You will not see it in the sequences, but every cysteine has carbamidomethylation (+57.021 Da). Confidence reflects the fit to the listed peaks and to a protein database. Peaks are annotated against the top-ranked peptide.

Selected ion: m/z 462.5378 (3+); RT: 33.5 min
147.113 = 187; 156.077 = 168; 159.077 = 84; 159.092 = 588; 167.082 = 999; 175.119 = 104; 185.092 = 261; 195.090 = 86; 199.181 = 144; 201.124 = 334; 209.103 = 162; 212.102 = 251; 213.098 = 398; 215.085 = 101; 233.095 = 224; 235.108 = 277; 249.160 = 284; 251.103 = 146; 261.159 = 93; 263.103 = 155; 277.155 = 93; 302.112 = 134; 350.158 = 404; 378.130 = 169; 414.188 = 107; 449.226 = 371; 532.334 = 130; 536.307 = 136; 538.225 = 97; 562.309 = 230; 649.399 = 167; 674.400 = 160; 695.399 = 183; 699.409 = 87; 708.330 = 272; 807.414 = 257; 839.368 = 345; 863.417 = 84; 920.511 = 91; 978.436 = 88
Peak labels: [(156.077, "y1"), (159.092, "immonium W"), (195.090, "y2-H2O"), (213.098, "y2"), (233.095, "a2"), (350.158, "y3"), (378.130, "internal FDD"), (449.226, "y4"), (562.309, "y5"), (863.417, "y7"), (978.436, "y8")]
ID: EMFDDWLVHGH (confidence 0.99)
Modifications: none; Formula: C63H84N16O18S; Theoretical neutral mass: 1384.5870 Da; Precursor error: +3.3 ppm; Intensity explained: 32%; Bond coverage: 7 of 10; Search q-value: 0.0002; Termini: one end was not made by the enzyme; Residues whose order the peaks leave open: E1-F3, D5-W6

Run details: Sample details: organism: Plasmodium falciparum; strain: NF54; extract: streptavidin pull-down of biotinylated proteins; method: nanoLC-MS/MS Orbitrap Exploris 480 DDA positive mode. Digestion: trypsin. Fragmentation was carried out by HCD.